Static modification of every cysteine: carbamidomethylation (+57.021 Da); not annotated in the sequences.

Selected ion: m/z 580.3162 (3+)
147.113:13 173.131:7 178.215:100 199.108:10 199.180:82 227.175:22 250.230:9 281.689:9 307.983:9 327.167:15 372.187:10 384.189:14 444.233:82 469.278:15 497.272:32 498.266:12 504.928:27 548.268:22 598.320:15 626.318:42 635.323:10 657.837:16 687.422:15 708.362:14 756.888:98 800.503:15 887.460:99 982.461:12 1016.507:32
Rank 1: LLPTGAGLEPK(+114.04)SAQDK, highly likely, 90%
Mods: a diglycine remnant of ubiquitin on K11 | Elemental formula: C75H127N21O26 | Precursor mass error: +0.4 ppm | Matched intensity: 70% | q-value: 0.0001 | Source protein: Anion exchange protein 2 (SLC4A2, P04920) | Location: 643-658 | Measured neutral mass: 1737.927 Da | Order taken from the database: G5-L8, P10-K11, S12-D15
Fragment ions:
- 147.113: y1
- 199.108: internal PT
- 199.180: a2
- 227.175: b2
- 327.167: internal PTGA
- 372.187: y3-H2O
- 384.189: internal PTGAG
- 444.233: y7++
- 497.272: internal PTGAGL
- 498.266: internal PK(+114.04)SA
- 504.928: y14+++
- 548.268: y5
- 657.837: y12++
- 708.362: y13++
- 756.888: y14++
- 887.460: y7
- 1016.507: y8

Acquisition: The sample was obtained from Homo sapiens. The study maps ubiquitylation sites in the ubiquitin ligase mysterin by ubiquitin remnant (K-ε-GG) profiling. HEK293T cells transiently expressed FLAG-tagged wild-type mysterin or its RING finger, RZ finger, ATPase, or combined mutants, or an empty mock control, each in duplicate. Proteins were digested with trypsin. Mass spectrometer: Orbitrap Fusion Lumos. Fragmentation method: HCD.